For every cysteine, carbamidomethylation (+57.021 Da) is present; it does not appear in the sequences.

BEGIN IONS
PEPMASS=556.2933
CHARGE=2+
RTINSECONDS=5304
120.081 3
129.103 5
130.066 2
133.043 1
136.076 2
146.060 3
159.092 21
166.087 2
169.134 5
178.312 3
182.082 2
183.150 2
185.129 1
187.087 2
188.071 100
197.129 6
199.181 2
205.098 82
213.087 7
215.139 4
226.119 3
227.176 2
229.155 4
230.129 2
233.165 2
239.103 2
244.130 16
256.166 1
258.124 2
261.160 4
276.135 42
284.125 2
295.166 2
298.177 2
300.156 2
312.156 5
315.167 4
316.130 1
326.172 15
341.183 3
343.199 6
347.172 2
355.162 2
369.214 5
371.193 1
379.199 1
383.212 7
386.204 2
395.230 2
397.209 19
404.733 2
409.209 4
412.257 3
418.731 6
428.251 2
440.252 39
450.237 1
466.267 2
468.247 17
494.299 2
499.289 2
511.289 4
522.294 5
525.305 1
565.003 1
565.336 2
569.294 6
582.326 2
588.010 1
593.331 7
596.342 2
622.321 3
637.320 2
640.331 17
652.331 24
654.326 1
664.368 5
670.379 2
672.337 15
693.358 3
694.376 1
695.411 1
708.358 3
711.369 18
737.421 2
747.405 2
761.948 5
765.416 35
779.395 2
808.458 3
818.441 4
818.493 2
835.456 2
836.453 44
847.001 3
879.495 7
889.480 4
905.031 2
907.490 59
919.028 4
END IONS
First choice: KDPVPDLAAW (almost certain)
Chemical formula: C52H78N12O15
Theoretical neutral mass: 1110.5710 Da
Error: +1.0 ppm
Protein: Alpha-N-acetylglucosaminidase (NAGLU, P54802)
Protein positions: 465-474
Peak labels: 205.098 (y1), 276.135 (y2), 347.172 (y3), 672.337 (y6), 244.130 (b2), 341.183 (b3), 440.252 (b4), 652.331 (b6), 765.416 (b7), 383.212 (b7^2), 836.453 (b8), 418.731 (b8^2), 907.490 (b9), 187.087 (y1-H2O), 258.124 (y2-H2O), 654.326 (y6-H2O), 226.119 (b2-H2O), 747.405 (b7-H2O), 818.441 (b8-H2O), 889.480 (b9-H2O), 412.257 (a4), 737.421 (a7), 808.458 (a8), 879.495 (a9), 169.134 (int(PV-CO)), 185.129 (int(LA)), 197.129 (int(PV)), 213.087 (int(DP)), 256.166 (int(LAA)), 300.156 (int(DLA)), 312.156 (int(DPV)), 326.172 (int(PDL)), 371.193 (int(DLAA)), 397.209 (int(PDLA)), 409.209 (int(DPVP)), 468.247 (int(PDLAA)), 522.294 (int(PVPDL)), 593.331 (int(PVPDLA)), 159.092 (W immonium)

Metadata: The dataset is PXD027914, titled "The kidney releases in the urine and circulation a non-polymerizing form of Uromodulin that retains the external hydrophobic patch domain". Taxon: Homo sapiens. Experimental condition: method: Orbitrap Fusion Lumos, chymotrypsin digest, EThcD. Enzyme: chymotrypsin. The peptide ions were fragmented by HCD.